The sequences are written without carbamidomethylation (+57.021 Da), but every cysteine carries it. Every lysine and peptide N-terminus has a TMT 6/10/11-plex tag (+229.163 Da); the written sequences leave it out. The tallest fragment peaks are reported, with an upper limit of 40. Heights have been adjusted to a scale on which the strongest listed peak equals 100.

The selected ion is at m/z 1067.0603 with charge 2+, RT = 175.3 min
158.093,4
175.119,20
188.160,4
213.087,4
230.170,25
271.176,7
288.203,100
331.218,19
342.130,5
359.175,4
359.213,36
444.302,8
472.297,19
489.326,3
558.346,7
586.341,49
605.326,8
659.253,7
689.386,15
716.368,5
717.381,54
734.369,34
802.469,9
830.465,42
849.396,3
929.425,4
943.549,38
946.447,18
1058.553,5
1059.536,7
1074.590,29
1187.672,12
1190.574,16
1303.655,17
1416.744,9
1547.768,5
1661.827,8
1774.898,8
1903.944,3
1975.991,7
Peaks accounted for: 175.12 y1, 288.20 y2, 605.33 y5, 734.37 y6, 849.40 y7, 946.45 y8, 1059.54 y9, 1190.57 y10, 1303.66 y11, 1416.74 y12, 1661.83 y14, 1774.90 y15, 359.21 b1, 472.30 b2, 586.34 b3, 717.38 b4, 830.47 b5, 943.55 b6, 1074.59 b7, 1187.67 b8, 158.09 y1-NH3, 271.18 y2-NH3, 929.43 y8-NH3, 331.22 a1, 444.30 a2, 558.35 a3, 689.39 a4, 802.47 a5, 1058.55 prec-NH3²⁺, 213.09 int(PD), 342.13 int(PDE), 359.18 int(LNM), 659.25 int(PDETTD), 230.17 intact tag
Proposed sequence: ELNMIIMLPDETTDLR (0.99)
Error: +0.0 ppm
Explained intensity: 96%
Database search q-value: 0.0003
Neutral mass: 2132.106 Da
Residues whose order the peaks leave open: T12-D14

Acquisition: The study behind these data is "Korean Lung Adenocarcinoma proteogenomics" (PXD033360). Material from Homo sapiens was analysed. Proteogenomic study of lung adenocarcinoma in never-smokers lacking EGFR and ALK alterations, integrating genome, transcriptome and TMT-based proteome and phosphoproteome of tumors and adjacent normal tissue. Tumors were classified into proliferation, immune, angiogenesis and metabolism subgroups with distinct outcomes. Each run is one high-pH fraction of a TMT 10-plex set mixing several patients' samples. Conditions of this sample: material: lung tissue; clinical group: never-smoker lung adenocarcinoma without EGFR or ALK alteration; extract: tryptic peptides, high-pH reversed-phase fraction, global proteome; fraction: 15. Digested with trypsin. The instrument in this experiment was Q Exactive; ions were fragmented by HCD.